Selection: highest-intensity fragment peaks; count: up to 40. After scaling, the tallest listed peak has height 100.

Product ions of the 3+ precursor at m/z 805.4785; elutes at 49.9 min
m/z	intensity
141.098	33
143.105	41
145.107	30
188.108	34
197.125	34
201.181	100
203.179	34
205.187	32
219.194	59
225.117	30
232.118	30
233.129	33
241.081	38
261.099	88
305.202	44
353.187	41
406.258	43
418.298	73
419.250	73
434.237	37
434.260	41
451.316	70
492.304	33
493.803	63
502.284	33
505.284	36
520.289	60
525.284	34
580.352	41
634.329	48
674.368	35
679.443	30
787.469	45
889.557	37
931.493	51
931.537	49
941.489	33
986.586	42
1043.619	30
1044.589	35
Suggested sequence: (itraq8)-NTPGLSGLVDLGPPLVEK(itraq8) - 90%
Modified residues: an iTRAQ 8-plex tag on the N-terminus and an iTRAQ 8-plex tag on K18
Formula: C95[13C]14H184N26[15N]2O32
Bonds covered: 10 of 17
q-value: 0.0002
Measured neutral mass: 2413.414 Da
Annotation:
141.098	33	none
143.105	41	none
145.107	30	none
188.108	34	none
197.125	34	none
201.181	100	none
203.179	34	none
205.187	32	none
219.194	59	none
225.117	30	none
232.118	30	none
233.129	33	none
241.081	38	none
261.099	88	none
305.202	44	none
353.187	41	none
406.258	43	none
418.298	73	none
419.250	73	b(1)
434.237	37	none
434.260	41	none
451.316	70	y(1)
492.304	33	a(2)
493.803	63	y(6)^2+
502.284	33	b(2)-18
505.284	36	none
520.289	60	b(2)
525.284	34	none
580.352	41	y(2)
634.329	48	none
674.368	35	b(4)
679.443	30	none
787.469	45	none
889.557	37	y(5)
931.493	51	b(7)
931.537	49	none
941.489	33	none
986.586	42	none
1043.619	30	y(7)
1044.589	35	b(8)

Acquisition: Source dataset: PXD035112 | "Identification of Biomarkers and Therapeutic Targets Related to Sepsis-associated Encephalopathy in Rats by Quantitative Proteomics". This sample is of Rattus norvegicus origin. The digest was prepared with trypsin. Instrument used: TripleTOF 5600.